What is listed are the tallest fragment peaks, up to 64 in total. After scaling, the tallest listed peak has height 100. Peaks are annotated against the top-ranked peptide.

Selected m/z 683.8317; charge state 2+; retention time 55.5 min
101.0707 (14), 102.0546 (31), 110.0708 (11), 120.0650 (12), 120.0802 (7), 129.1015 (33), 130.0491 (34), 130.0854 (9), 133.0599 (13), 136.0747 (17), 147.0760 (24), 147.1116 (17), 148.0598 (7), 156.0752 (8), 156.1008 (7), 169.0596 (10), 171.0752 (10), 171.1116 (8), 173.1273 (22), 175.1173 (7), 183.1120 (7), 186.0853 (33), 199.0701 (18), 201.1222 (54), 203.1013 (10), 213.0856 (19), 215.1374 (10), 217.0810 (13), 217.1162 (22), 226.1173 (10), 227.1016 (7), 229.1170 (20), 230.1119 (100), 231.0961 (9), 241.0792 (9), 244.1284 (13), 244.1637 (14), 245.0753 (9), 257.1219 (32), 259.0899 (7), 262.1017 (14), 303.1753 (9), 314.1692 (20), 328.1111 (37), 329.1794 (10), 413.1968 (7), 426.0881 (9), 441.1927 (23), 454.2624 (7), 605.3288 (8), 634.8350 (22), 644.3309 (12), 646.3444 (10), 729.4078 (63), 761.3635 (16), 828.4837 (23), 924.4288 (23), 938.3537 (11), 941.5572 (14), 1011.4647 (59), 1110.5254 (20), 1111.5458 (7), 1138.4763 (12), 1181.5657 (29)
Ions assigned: 175.1173 (y1 +R), 303.1753 (y3 +GA), 646.3444 (y6 +LTE), 761.3635 (y7 +D), 924.4288 (y8 +Y), 1011.4647 (y9 +S), 1110.5254 (y10 +V), 1181.5657 (y11 +A), 186.0853 (b2 +GQ), 257.1219 (b3 +A), 169.0596 (b2-NH3), 101.0707 (imm Q), 102.0546 (imm E), 136.0747 (imm Y)
Plausible peptides:
* GQAVSYDLTEGAR, probability 0.99
Modified residues: none
Molecular formula: C57H91N17O22
Intensity explained: 26%
Source protein: Cold-shock protein (GXM18_07700, A0ABX6J5K1)
Position in protein: 44-56
Protein's organism: Blautia producta
Order not shown by the fragments: G1-Q2, L8-E10, G11-A12

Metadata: The sample derives from Blautia producta ATCC 27340 = DSM 2950. Cells were lysed by freeze-thaw in guanidine buffer. Large proteins were depleted by ACN precipitation with NaCl/TFA (acidic) or TEAB (basic). Samples were trypsin-digested for bottom-up C18 nanoLC-MS/MS (Q Exactive Plus, DDA HCD) or run intact by top-down C4 LC-FAIMS-MS/MS (Orbitrap Fusion Lumos). Sample details: strain: DSM 2950; genome: CP039126; material: cells; time: exponential phase; medium: YCFA; extract: low-molecular-weight fraction, basic depletion (ACN/TEAB). Proteins were subjected to digestion with trypsin. Precursor fragmentation: HCD.